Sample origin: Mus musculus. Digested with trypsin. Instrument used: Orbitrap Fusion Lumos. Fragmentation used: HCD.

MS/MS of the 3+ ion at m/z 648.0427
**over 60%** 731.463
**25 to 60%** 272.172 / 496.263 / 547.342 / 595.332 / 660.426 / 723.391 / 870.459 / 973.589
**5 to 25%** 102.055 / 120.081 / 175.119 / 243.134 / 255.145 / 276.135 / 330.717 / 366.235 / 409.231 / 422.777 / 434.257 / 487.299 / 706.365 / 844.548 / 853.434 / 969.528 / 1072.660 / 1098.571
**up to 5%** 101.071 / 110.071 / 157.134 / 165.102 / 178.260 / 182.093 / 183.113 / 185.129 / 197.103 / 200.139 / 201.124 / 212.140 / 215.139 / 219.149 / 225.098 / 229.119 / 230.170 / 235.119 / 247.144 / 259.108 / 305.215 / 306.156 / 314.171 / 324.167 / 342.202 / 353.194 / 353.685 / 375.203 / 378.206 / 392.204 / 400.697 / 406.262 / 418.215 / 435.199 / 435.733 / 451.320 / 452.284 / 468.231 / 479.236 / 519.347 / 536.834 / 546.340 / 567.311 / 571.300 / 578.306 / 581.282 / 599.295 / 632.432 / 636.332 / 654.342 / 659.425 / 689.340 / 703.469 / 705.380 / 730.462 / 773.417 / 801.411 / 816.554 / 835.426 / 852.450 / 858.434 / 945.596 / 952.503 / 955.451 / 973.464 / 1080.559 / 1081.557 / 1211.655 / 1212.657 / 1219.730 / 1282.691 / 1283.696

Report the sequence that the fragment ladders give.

From precursor m/z 648.0427 and charge 3+, the neutral mass comes to 1941.106 Da.

With water plus a proton (19.018) as the starting point, the y ladder from the C-terminus reads:
y1 175.119: +156.101 = R
y2 272.172: +97.053 = P
y3 409.231: +137.059 = H
y4 496.263: +87.032 = S
y5 595.332: +99.069 = V
y6 723.391: +128.059 = Q
y7 870.459: +147.068 = F
y8 969.528: +99.069 = V
y9 1098.571: +129.043 = E
y10 1211.655: +113.084 = L/I
y11 1282.691: +71.036 = A
Difference between MH+ and the last y ion: 659.42 = a stretch that the mass alone does not identify

With a proton (1.007) as the starting point, the b ladder from the N-terminus reads:
b1 434.257: +433.250 = E with the terminal +304.21
b2 547.342: +113.085 = L/I
b3 660.426: +113.084 = L/I
b4 731.463: +71.037 = A
b5 844.548: +113.085 = L/I
b6 973.589: +129.041 = E
b7 1072.660: +99.071 = V
b8 1219.730: +147.070 = F

The spectrum is assigned to [TMTpro]-ELLALEVFQVSHPR, calculated mass 1941.101 Da. The masses do not tell L from I, so that choice is not read from the ladders.

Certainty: almost certain, 99%
Fragment ions: 731.463 is b4, 660.426 is b3, 870.459 is y7, 547.342 is b2, 973.589 is b6, 723.391 is y6, 595.332 is y5, 496.263 is y4, 272.172 is y2, 844.548 is b5, 969.528 is y8, 120.081 is F immonium, 434.257 is b1, 1098.571 is y9, 243.134 is int LE, 409.231 is y3, 276.135 is int FQ, 1072.660 is b7, 706.365 is y6-NH3, 102.055 is E immonium, 255.145 is y2-NH3, 175.119 is y1, 853.434 is y7-NH3, 185.129 is int LA, 110.071 is H immonium, 1212.657 is y10 M+1, 1211.655 is y10, 314.171 is int ALE, 157.134 is int LA-CO, 219.149 is int VF-CO, 353.194 is y6-H2O++, 353.685 is y6-NH3++, 435.733 is y7++, 632.432 is a3, 201.124 is int EV-CO, 375.203 is int VFQ, 519.347 is a2, 305.215 is whole tag, 703.469 is a4, 705.380 is y6-H2O, 952.503 is y8-NH3, 392.204 is y3-NH3, 945.596 is a6, 1283.696 is y11 M+1, 1080.559 is y9-H2O, 215.139 is int LE-CO, 1282.691 is y11, 578.306 is y5-NH3, 247.144 is int VF, 101.071 is Q immonium, 816.554 is a5, 479.236 is y4-NH3, 225.098 is int SH, 229.119 is int EV, 1219.730 is b8, 406.262 is a1, 324.167 is int VSH, 235.119 is int HP, 342.202 is int LEV, 852.450 is y7-H2O, 197.103 is int SH-CO, 306.156 is int VSH-H2O